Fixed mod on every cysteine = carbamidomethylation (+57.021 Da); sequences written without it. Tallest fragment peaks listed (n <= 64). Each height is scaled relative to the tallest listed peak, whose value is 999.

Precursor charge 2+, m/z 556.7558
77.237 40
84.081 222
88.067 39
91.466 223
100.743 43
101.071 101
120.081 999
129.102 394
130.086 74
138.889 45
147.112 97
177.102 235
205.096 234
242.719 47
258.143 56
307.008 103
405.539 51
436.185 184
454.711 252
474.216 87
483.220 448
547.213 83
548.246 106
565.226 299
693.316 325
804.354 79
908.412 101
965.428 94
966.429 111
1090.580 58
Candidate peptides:
1) FGSQKECEK | 99%
Molecular formula: C46H73N13O17S; Share of listed intensity explained: 88%; Backbone bonds with an ion: 6 of 8; Observed mass: 1111.497 Da
Annotated peaks: y1 +K (147.11), y3 +CE (436.19), y4 +E (565.23), y5 +K (693.32), y7 +SQ (908.41), y7^2 (454.71), y8 +G (965.43), y8^2 (483.22), b2 +FG (205.10), y1-H2O (129.10), y1-NH3 (130.09), y2-H2O (258.14), y4-H2O (547.21), y6-NH3 (804.35), y8-H2O^2 (474.22), a2 (177.10), prec-NH3^2 (548.25), imm K-NH3 (84.08), imm Q (101.07), imm F (120.08), y8 iso1 (966.43)

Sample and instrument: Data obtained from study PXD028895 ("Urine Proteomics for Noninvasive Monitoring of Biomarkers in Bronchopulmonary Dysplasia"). Sampled organism(s): Homo sapiens. Recorded for this sample: material: urine; time: within 72 hours of birth; extract: MStern Blotting tryptic digest. Enzyme used for proteolysis: trypsin. Acquisition details: instrument Q Exactive, fragmentation HCD.